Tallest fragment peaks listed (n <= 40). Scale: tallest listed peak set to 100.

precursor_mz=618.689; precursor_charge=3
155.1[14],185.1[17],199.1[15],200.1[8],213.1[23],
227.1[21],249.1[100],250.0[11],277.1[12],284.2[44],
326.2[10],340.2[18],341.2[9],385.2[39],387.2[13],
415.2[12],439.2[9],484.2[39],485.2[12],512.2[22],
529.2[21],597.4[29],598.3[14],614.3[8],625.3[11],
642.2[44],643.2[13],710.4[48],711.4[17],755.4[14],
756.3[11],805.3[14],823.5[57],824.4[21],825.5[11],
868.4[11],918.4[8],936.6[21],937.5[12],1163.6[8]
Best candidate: YIPDAMNLILLLVTEK[Label:13C(6)15N(2)]
Assignment confidence: very high
PTMs: a heavy SILAC label on K16
Molecular formula: C80[13C]6H144N16[15N]2O24S
Calculated monoisotopic mass: 1853.0464 Da
From protein: Leucine-rich PPR motif-containing protein, mitochondrial (LRPPRC, P42704)
Position in protein: 334-349
Protein's organism: Homo sapiens
Ion assignments: y1 at 155.1, y2 at 284.2, y3 at 385.2, y4 at 484.2, y5 at 597.4, y6 at 710.4, y7 at 823.5, y8 at 936.6, y10 at 1163.6, b2 at 277.1, b7 at 805.3, b8 at 918.4, a2 at 249.1, y4 13C at 485.2, y5 13C at 598.3, y6 13C at 711.4, y7 13C at 824.4, y8 13C at 937.5

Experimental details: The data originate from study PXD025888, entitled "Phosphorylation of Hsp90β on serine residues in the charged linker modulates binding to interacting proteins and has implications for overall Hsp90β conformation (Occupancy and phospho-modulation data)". The biological source of the sample is Homo sapiens. Instrument of acquisition: Orbitrap Fusion. Expect fragment mass errors of up to 0.5 m/z.